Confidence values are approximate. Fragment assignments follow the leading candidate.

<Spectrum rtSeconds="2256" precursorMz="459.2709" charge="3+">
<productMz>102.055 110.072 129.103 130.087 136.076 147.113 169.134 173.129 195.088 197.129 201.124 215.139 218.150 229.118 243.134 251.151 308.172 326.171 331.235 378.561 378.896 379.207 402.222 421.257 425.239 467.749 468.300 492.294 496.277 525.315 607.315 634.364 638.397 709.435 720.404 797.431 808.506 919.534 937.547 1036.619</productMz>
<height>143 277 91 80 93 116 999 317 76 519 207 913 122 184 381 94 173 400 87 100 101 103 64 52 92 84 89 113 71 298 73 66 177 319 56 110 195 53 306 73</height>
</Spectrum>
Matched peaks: 147.113 [y1 +K] | 218.150 [y2 +A] | 331.235 [y3 +L] | 468.300 [y4 +H] | 525.315 [y5 +G] | 638.397 [y6 +L] | 709.435 [y7 +A] | 808.506 [y8 +V] | 937.547 [y9 +E] | 1036.619 [y10 +V] | 378.561 [y11(3+) +P] | 243.134 [b2 +IE] | 129.103 [y1-H2O] | 130.087 [y1-NH3] | 201.124 [y2-NH3] | 919.534 [y9-H2O] | 215.139 [a2] | 169.134 [int PV-CO] | 195.088 [int GH] | 197.129 [int PV] | 229.118 [int VE] | 251.151 [int HL] | 308.172 [int LGH] | 326.171 [int EPV] | 379.207 [int ALGH] | 421.257 [int LGHL] | 425.239 [int PVEV] | 496.277 [int PVEVA] | 102.055 [immonium E] | 110.072 [immonium H] | 378.896 [y11(3+)+i]
Possible identities:
1. IEPVEVALGHLAK 99%
Formula: C63H106N16O18
Calculated monoisotopic mass: 1374.7871 Da
Error: +2.7 ppm
Backbone bonds with an ion: 11 of 12
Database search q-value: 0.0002
Order not fixed by the main ion series: I1-E2

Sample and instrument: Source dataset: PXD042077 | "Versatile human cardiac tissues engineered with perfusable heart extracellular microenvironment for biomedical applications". The specimen is from Sus scrofa domesticus. Recorded for this sample: material: decellularized heart extracellular matrix hydrogel. The digestion used trypsin. MS/MS on Q Exactive HF, fragmentation by HCD.